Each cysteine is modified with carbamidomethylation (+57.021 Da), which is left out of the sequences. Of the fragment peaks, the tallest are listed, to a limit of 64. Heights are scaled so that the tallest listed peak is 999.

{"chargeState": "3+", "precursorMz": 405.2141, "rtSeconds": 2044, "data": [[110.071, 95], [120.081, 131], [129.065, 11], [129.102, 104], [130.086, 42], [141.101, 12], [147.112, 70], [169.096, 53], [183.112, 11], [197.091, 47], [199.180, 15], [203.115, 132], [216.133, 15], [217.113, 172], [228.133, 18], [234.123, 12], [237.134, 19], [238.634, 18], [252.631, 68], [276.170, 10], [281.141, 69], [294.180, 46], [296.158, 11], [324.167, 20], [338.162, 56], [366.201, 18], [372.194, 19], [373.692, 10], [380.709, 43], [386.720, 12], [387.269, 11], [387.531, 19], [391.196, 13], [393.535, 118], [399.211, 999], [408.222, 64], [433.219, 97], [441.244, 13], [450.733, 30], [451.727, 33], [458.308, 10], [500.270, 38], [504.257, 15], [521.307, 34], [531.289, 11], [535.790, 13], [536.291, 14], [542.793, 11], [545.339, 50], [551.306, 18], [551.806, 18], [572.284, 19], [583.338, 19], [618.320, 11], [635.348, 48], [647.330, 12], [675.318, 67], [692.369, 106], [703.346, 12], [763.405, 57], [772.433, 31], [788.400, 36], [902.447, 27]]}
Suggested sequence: [Acetyl]-TAVHAGNINFK
Assignment confidence: 99%
Runners-up: none
Modifications: acetylation on the N-terminus; Chemical formula: C54H84N16O16; Calculated mass: 1212.6251 Da; Mass error: -3.8 ppm; Share of listed intensity explained: 78%; Bonds covered: 10 of 10; Protein match: Catenin alpha-1 (CTNNA1, P35221); Protein positions: 2-12; Protein's organism: Homo sapiens
Matched peaks: 110.071 (H immonium); 120.081 (F immonium); 129.065 (internal AG); 129.102 (y1-H2O); 130.086 (y1-NH3); 147.112 (y1); 197.091 (b2-H2O); 217.113 (b4-H2O 2+); 228.133 (internal NI); 237.134 (internal VH); 252.631 (b5-H2O 2+); 276.170 (y2-H2O); 281.141 (b6-H2O 2+); 294.180 (y2); 296.158 (b3-H2O); 338.162 (b7-H2O 2+); 373.692 (y7-NH3 2+); 391.196 (y3-NH3); 399.211 (precursor-H2O 3+); 408.222 (y3); 433.219 (b4-H2O); 450.733 (y8 2+); 451.727 (b9-H2O 2+); 500.270 (y9 2+); 504.257 (b5-H2O); 521.307 (y4); 535.790 (y10 2+); 536.291 (y10 2+ 13C); 618.320 (y5-NH3); 635.348 (y5); 675.318 (b7-H2O); 692.369 (y6); 763.405 (y7); 788.400 (b8-H2O); 902.447 (b9-H2O)

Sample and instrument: Species of origin: Homo sapiens. Digestion protease: trypsin. Frag. method: HCD.